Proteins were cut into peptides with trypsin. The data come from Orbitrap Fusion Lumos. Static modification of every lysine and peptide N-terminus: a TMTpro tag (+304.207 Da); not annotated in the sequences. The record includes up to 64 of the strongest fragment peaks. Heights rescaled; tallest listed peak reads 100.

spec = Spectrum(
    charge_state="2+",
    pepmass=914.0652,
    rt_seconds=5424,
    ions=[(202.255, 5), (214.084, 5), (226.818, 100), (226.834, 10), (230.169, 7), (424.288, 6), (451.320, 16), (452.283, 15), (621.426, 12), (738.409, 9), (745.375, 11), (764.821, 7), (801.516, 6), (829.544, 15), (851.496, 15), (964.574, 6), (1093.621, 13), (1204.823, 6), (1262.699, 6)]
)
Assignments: y1 +K at 451.320; y3 +GI at 621.426; b1 +F at 452.283; b4 +ANT at 738.409; b5 +L at 851.496; b6 +L at 964.574; b7 +E at 1093.621; a1 at 424.288
Ranking:
  FANTLLELGIK - 0.99
Mods: only the fixed ones
Formula: C73[13C]14H145N15[15N]4O22
Error: -0.2 ppm
Backbone bonds with an ion: 7 of 10
Order taken from the database: A2-T4, G9-I10